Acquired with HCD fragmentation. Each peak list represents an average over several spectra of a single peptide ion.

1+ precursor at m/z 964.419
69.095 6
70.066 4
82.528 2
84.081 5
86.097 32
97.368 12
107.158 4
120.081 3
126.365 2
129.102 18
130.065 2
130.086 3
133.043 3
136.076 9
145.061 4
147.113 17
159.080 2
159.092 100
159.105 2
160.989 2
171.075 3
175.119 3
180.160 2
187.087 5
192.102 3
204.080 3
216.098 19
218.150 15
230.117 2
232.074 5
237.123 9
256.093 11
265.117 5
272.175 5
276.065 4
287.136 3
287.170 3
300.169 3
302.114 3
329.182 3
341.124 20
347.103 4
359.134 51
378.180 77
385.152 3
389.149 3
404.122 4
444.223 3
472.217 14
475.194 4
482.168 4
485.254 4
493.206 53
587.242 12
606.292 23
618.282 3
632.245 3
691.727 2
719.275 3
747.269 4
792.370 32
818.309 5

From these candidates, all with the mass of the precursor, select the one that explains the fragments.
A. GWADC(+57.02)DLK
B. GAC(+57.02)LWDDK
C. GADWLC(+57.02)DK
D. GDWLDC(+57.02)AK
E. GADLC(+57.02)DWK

Choice D (GDWLDC(+57.02)AK). Per candidate, the matched b and y ions number 2 for A, 2 for B, 2 for C, 11 for D and 3 for E.

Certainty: 99%
Peaks accounted for: 84.081 Imm-K-NH3, 86.097 Imm-L/I, 129.102 y1-H2O, 133.043 Imm-C(cam), 145.061 a2, 147.113 y1, 159.092 Imm-W, 204.080 int(C(+57.02)A-CO), 218.150 y2, 232.074 int(C(+57.02)A), 272.175 int(WL-CO), 276.065 int(DC(+57.02)), 300.169 int(WL), 302.114 int(DW), 347.103 int(DC(+57.02)A), 359.134 b3, 378.180 y3, 389.149 int(LDC(+57.02)), 444.223 a4, 472.217 b4, 475.194 y4-H2O, 493.206 y4, 587.242 b5, 606.292 y5, 719.275 a6, 747.269 b6, 792.370 y6, 818.309 b7